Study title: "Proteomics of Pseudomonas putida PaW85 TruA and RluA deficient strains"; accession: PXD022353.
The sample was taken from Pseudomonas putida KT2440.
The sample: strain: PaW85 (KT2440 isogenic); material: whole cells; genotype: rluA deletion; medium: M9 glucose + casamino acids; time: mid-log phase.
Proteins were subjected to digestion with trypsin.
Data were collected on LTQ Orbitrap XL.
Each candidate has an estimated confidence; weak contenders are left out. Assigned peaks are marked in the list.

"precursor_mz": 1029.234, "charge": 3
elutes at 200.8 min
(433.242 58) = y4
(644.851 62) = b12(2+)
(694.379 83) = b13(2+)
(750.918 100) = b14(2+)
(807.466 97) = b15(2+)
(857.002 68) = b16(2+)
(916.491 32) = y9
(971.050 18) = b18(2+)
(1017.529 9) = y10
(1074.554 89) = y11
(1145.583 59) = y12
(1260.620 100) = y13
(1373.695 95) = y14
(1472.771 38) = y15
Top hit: VIGKLDVEAPHEVLLVLDAGTGQNAISQAK
Match confidence: 0.90
Mods: none; Intensity explained: 100%; Bonds covered: 11 of 29; Source protein: Signal recognition particle receptor FtsY (ftsY, Q88CR9); Location: 400-429; Organism: Pseudomonas putida; Order not fixed by the main ion series: V1-E12, G22-I26, S27-K30